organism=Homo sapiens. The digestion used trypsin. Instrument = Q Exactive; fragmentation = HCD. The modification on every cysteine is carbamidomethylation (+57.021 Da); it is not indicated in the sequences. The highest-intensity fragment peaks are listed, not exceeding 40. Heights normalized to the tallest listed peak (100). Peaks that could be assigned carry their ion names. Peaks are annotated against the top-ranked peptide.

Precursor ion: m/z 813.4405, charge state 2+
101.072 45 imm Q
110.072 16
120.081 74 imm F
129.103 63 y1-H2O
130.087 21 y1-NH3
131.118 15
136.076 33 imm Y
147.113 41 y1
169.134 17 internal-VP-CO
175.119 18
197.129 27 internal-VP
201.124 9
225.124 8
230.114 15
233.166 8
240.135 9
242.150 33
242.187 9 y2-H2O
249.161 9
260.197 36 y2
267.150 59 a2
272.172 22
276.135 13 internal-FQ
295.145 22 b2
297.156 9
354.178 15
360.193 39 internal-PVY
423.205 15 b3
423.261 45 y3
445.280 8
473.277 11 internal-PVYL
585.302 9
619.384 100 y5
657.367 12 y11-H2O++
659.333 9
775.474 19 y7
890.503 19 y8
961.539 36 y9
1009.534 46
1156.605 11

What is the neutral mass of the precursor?
It comes to 1624.866 Da, via (m/z − 1.00728) × 2.

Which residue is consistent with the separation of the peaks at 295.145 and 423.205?
The observed gap, 128.060, agrees with the residue mass of glutamine (Q), 128.059.

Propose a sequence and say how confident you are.
* FFQK[GG]ADGVPVYLK - 0.99

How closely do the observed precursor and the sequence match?
m/z calculated: 813.4379. Resulting error: +3.1 ppm.

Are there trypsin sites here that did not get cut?
None.